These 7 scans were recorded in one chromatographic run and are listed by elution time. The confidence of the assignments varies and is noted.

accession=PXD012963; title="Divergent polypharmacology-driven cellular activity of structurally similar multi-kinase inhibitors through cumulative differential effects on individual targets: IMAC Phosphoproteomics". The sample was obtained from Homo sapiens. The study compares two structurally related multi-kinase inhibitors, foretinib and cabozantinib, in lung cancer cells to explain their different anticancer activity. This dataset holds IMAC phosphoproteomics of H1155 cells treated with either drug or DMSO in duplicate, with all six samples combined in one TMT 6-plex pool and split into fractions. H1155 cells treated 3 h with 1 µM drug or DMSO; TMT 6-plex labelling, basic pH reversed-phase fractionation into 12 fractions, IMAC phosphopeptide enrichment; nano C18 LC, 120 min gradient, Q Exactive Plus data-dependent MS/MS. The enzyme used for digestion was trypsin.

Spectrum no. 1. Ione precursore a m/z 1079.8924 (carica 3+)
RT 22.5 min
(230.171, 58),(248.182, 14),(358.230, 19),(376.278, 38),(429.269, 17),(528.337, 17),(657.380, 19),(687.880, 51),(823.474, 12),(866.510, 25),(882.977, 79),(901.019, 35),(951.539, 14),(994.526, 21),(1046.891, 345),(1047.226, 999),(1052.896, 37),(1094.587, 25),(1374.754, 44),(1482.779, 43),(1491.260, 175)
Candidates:
- (+229.16)-QAVEMK(+229.16)NDK(+229.16)S(+79.97)EEEQSSSSVK(+229.16) with an M+1 precursor | near certain
Peak identities:
376.278  y1
823.474  y6
951.539  y7
358.230  b1
429.269  b2
528.337  b3
657.380  b4
1374.754  b8
687.880  b8++
866.510  b9++
882.977  y12-H3PO4++
901.019  b10-H3PO4++
1094.587  b13-H3PO4++
230.171  cleaved tag

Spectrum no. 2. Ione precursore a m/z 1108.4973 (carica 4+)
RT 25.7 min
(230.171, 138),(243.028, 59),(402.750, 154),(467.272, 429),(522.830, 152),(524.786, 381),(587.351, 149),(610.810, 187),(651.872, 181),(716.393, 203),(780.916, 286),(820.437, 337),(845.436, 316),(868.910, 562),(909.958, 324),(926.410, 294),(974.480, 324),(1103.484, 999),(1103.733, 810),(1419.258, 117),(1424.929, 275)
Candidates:
- (+229.16)-NLK(+229.16)TEEEEEEEEEEEEDDEEEEGDDEGQK(+229.16)SR with an M+1 precursor | near certain
Peak identities:
402.750  y5++
467.272  y6++
524.786  y7++
610.810  y9++
926.410  y14++
522.830  b5++
587.351  b6++
651.872  b7++
716.393  b8++
780.916  b9++
845.436  b10++
909.958  b11++
974.480  b12++
1103.733  prec-H2O++++
230.171  cleaved tag

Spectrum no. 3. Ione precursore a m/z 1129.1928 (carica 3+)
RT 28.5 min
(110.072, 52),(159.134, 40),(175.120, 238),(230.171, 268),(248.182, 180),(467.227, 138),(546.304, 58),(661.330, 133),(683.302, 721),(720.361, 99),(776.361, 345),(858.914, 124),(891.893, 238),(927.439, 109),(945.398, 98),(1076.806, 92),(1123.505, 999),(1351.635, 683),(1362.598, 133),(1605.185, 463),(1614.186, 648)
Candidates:
- (+229.16)-C(+57.02)RDDSFFGETSHNYHK(+229.16)FDSEYER with an M+1 precursor | near certain
Peak identities:
175.120  y1
467.227  y3
683.302  y5
945.398  y7
720.361  y9++
858.914  y11++
927.439  y12++
1362.598  y20++
546.304  b2
661.330  b3
776.361  b4
891.893  b13++
1351.635  b18++
110.072  H immonium
230.171  cleaved tag

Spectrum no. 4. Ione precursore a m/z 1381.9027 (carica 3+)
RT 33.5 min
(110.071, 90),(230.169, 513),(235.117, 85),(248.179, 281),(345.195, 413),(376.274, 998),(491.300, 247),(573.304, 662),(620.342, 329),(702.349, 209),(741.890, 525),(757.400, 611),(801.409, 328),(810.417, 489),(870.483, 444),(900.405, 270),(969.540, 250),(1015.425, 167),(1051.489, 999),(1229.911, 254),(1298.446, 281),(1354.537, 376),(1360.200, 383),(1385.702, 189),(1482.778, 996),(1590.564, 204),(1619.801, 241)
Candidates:
- (+229.16)-DLDEM(+15.99)DDDDDDDDVGDHDDDHPGMEVVLHEDK(+229.16) with an M+2 precursor | very likely
Peak identities:
376.274  y1
491.300  y2
620.342  y3
757.400  y4
870.483  y5
1482.778  y11
741.890  y11++
810.417  y12++
1051.489  y16++
345.195  b1
573.304  b3
702.349  b4
801.409  y12-H2O++
900.405  b6-CH4SO
1590.564  b12-CH4SO
235.117  HP internal
110.071  H immonium
230.169  cleaved tag

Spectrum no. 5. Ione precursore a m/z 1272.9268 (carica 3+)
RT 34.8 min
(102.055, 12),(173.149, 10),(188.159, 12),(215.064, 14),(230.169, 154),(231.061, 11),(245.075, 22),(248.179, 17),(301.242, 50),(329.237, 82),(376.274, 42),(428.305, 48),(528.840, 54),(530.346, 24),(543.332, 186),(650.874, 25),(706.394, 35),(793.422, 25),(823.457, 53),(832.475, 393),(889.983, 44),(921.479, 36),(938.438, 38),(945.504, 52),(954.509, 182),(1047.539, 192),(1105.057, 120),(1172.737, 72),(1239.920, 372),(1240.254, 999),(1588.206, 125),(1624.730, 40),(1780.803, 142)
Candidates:
- (+229.16)-VVDYSQFQES(+79.97)DDADEDYGRDSGPPTK(+229.16)K(+229.16) with an M+1 precursor | very likely
Peak identities:
376.274  y1
1172.737  y7
832.475  y11++
889.983  y12++
954.509  y13++
1047.539  y15++
1105.057  y16++
329.237  b1
428.305  b2
543.332  b3
706.394  b4
793.422  b5
921.479  b6
945.504  y13-H2O++
1624.730  b12-H3PO4
301.242  a1
231.061  DD internal
245.075  DE internal
102.055  E immonium
230.169  cleaved tag

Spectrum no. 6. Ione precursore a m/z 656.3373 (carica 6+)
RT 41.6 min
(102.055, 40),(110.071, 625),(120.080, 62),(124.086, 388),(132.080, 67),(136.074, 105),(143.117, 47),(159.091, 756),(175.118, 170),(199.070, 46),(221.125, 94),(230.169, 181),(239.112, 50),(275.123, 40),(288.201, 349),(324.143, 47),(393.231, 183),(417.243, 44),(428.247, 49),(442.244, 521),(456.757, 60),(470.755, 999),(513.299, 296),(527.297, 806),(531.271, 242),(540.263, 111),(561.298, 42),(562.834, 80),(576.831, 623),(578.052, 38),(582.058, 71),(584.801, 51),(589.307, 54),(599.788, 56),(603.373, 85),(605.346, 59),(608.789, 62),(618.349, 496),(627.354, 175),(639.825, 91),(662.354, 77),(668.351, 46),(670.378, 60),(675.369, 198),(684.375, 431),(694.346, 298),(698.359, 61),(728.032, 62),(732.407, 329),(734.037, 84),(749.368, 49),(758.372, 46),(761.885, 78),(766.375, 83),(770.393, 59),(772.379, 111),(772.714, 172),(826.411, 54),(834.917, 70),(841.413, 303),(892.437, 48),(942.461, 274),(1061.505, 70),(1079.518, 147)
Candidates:
- (+229.16)-YPIEHGIITNWDDM(+15.99)EK(+229.16)IWHHTFYNELR with an M+1 precursor | very likely
Peak identities:
175.118  y1
288.201  y2
417.243  y3
694.346  y5
841.413  y6
942.461  y7
1079.518  y8
540.263  y8++
608.789  y9++
758.372  y11++
393.231  b1
732.407  b4
576.831  b8++
627.354  b9++
684.375  b10++
892.437  b13++
1061.505  y8-H2O
599.788  y9-H2O++
749.368  y11-H2O++
618.349  b9-H2O++
675.369  b10-H2O++
826.411  b12-NH3++
239.112  HT internal
275.123  HH internal
324.143  WH internal
102.055  E immonium
110.071  H immonium
120.080  F immonium
136.074  Y immonium
159.091  W immonium
230.169  cleaved tag

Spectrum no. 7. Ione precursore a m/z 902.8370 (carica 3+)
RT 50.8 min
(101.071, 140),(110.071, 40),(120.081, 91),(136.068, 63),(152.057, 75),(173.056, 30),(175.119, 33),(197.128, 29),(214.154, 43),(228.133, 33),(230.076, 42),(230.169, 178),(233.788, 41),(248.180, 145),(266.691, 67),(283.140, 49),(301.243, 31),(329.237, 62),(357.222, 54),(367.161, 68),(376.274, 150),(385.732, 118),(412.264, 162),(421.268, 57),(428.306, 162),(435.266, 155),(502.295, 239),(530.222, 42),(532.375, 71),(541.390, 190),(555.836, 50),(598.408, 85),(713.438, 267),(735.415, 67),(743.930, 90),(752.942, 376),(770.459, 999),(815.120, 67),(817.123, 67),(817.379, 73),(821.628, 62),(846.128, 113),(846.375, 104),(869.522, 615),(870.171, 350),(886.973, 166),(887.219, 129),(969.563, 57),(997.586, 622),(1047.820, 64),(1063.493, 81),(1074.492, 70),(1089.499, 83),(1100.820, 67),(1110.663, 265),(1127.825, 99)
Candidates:
- (+229.16)-GEGLLAVQIT(+79.97)DQEGK(+229.16)PK(+229.16)R | toss-up
Peak identities:
175.119  y1
532.375  y2
266.691  y2++
770.459  b6
869.522  b7
997.586  b8
1110.663  b9
101.071  Q immonium
230.169  cleaved tag